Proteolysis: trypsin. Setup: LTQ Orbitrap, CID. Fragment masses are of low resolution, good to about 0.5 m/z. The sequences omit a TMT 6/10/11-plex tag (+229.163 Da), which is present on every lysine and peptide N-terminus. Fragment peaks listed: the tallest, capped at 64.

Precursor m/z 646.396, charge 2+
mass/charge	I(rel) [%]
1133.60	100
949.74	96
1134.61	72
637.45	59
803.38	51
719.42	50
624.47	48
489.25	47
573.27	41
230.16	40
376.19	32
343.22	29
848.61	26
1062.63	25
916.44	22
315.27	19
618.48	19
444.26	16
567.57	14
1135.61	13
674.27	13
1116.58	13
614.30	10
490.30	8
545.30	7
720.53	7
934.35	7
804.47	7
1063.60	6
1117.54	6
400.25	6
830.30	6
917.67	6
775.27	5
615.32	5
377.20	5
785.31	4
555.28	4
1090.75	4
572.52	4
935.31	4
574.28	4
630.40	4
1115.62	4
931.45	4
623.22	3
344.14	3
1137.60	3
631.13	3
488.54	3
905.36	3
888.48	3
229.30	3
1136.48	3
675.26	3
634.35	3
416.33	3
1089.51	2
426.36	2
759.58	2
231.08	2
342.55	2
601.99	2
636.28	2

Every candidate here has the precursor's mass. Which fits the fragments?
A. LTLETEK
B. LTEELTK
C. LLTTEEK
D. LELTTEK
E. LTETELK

Choice E, LTETELK.

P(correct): 99%
Ion assignments:
315.27	a1
343.22	b1
376.19	y1
377.20	y1 iso1
416.33	a2
426.36	b2-H2O
444.26	b2
489.25	y2
490.30	y2 iso1
545.30	a3
555.28	b3-H2O
573.27	b3
574.28	b3 iso1
618.48	y3
637.45	prec-H2O++
674.27	b4
675.26	b4 iso1
719.42	y4
720.53	y4 iso1
785.31	b5-H2O
803.38	b5
804.47	b5 iso1
848.61	y5
888.48	a6
916.44	b6
931.45	y6-H2O
949.74	y6